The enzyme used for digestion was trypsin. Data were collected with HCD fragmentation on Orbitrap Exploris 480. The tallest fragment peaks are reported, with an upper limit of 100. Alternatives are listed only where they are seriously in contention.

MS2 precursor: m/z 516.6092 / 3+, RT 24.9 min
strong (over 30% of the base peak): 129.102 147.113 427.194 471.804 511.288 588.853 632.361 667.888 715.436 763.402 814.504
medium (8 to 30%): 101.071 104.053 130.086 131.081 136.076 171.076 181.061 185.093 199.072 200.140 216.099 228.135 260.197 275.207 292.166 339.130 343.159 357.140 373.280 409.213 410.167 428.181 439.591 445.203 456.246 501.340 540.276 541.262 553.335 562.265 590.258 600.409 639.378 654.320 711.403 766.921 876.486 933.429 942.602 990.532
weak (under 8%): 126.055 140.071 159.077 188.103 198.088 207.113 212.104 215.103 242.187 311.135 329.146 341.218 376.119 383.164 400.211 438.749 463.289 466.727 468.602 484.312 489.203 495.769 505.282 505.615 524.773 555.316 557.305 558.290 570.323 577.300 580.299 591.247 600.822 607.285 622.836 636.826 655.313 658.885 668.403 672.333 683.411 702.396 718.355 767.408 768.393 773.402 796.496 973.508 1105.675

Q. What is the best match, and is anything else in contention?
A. QTTNINLMDEIKK
Match confidence: 0.99

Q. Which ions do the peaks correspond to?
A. 147.11: y1+; 275.21: y2+; 632.36: y5+; 763.40: y6+; 876.49: y7+; 438.75: y7++; 990.53: y8+; 495.77: y8++; 445.20: b4+; 558.29: b5+; 672.33: b6+; 129.10: y1-H2O+; 130.09: y1-NH3+; 973.51: y8-NH3+; 600.82: y10-NH3++; 212.10: b2-H2O+; 427.19: b4-H2O+; 428.18: b4-NH3+; 540.28: b5-H2O+; 541.26: b5-NH3+; 654.32: b6-H2O+; 655.31: b6-NH3+; 767.41: b7-H2O+; 768.39: b7-NH3+; 101.07: a1+; 341.22: internal INL; 376.12: internal MDE; 489.20: internal LMDE; 104.05: Imm-M
Apparently also in the isolation window: QSGTAYKVDVQLLK (3+, m/z 517.29): 216.10: b2+; 260.20: y2+; 373.28: y3+; 501.34: y4+; 600.41: y5+; 715.44: y6+; 814.50: y7+; 942.60: y8+